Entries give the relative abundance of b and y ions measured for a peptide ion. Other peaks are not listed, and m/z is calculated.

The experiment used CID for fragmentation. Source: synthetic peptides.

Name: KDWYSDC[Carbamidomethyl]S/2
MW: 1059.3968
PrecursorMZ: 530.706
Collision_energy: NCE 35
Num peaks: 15
244.129 6 b2
266.081 27 y2
340.656 3 b5^2+
381.107 23 y3
398.169 8 b6^2+
430.208 35 b3
468.139 70 y4
478.184 71 b7^2+
593.272 100 b4
631.203 36 y5
680.304 41 b5
795.331 50 b6
817.282 9 y6
932.309 3 y7
955.361 52 b7

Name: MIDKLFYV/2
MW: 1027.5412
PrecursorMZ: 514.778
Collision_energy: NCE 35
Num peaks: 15
245.132 24 b2
281.150 30 y2
360.159 5 b3
374.707 1 b6^2+
428.218 8 y3
449.258 2 y7^2+
456.238 54 b7^2+
488.254 8 b4
541.302 2 y4
601.338 8 b5
669.397 6 y5
748.406 37 b6
784.424 100 y6
897.508 17 y7
911.470 47 b7

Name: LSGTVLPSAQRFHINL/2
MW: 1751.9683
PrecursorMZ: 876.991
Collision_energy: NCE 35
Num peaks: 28
359.229 2 y3
458.261 6 b5
496.288 2 y4
543.296 4 y9^2+
571.345 6 b6
591.823 8 y10^2+
629.351 2 b12^2+
643.356 4 y5
648.365 13 y11^2+
668.398 1 b7
697.899 25 y12^2+
748.423 3 y13^2+
754.423 42 b14^2+
755.430 8 b8
776.933 10 y14^2+
799.457 8 y6
811.444 62 b15^2+
820.449 29 y15^2+
826.467 4 b9
927.516 7 y7
954.525 2 b10
998.553 4 y8
1085.585 4 y9
1110.627 4 b11
1182.638 100 y10
1257.695 4 b12
1295.722 14 y11
1394.790 6 y12

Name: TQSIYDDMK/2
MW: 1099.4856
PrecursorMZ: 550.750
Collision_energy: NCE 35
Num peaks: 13
230.114 26 b2
278.153 9 y2
317.146 4 b3
393.180 3 y3
430.230 2 b4
500.226 2 y8^2+
508.207 5 y4
671.271 22 y5
708.320 2 b6
784.355 13 y6
823.347 6 b7
871.387 100 y7
954.387 1 b8

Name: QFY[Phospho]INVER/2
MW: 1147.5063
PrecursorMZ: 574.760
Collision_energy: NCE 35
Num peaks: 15
175.119 10 y1
259.140 3 y4^2+
276.134 5 b2
304.162 96 y2
403.230 42 y3
437.197 7 y6^2+
510.731 6 y7^2+
517.273 100 y4
519.164 3 b3
630.357 40 y5
632.248 3 b4
845.359 3 b6
873.387 32 y6
974.402 3 b7
1020.455 1 y7

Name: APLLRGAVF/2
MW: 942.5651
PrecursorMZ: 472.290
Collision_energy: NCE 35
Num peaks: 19
166.086 33 y1
169.097 7 b2
265.155 24 y2
282.181 8 b3
304.698 5 b6^2+
340.216 12 b7^2+
388.245 14 y7^2+
389.750 75 b8^2+
393.213 4 y4
395.265 6 b4
436.771 100 y8^2+
549.314 19 y5
551.366 15 b5
608.388 4 b6
662.398 30 y6
679.425 47 b7
775.482 37 y7
778.493 85 b8
872.535 2 y8

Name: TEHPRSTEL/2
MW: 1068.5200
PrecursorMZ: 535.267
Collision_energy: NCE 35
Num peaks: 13
231.098 4 b2
351.693 1 y6^2+
354.675 3 b6^2+
368.156 25 b3
405.199 1 b7^2+
420.222 100 y7^2+
469.720 21 b8^2+
484.743 2 y8^2+
605.325 2 y5
702.378 69 y6
708.342 2 b6
809.390 2 b7
839.437 14 y7

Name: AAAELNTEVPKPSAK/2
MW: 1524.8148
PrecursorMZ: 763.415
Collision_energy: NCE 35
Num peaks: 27
305.182 2 y3
343.161 5 b4
402.235 34 y4
428.250 4 y8^2+
456.245 6 b5
530.330 4 y5
535.796 2 y10^2+
570.288 4 b6
592.338 11 y11^2+
627.382 100 y6
654.843 7 b13^2+
656.859 11 y12^2+
671.336 6 b7
692.378 18 y13^2+
726.451 35 y7
727.896 14 y14^2+
800.378 7 b8
855.493 21 y8
899.447 22 b9
956.541 24 y9
996.500 2 b10
1070.584 40 y10
1124.595 2 b11
1183.668 13 y11
1308.679 1 b13
1312.711 2 y12
1379.717 3 b14

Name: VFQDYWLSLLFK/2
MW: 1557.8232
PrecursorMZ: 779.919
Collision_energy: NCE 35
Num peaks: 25
247.144 15 b2
294.181 33 y2
360.736 7 y6^2+
375.203 26 b3
407.265 33 y3
453.776 7 y7^2+
490.230 15 b4
520.349 70 y4
535.308 30 y8^2+
592.821 26 y9^2+
607.381 100 y5
653.293 70 b5
656.850 70 y10^2+
720.465 67 y6
730.385 33 y11^2+
839.372 19 b6
906.545 67 y7
952.456 33 b7
1039.488 19 b8
1069.608 26 y8
1152.572 11 b9
1184.635 74 y9
1265.656 19 b10
1312.694 41 y10
1412.725 15 b11

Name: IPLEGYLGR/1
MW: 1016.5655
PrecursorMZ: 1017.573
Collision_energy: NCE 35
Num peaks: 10
453.271 4 b4
508.288 2 y4
510.292 3 b5
565.309 100 y5
673.356 22 b6
694.352 13 y6
786.440 8 b7
807.436 17 y7
843.461 8 b8
904.489 9 y8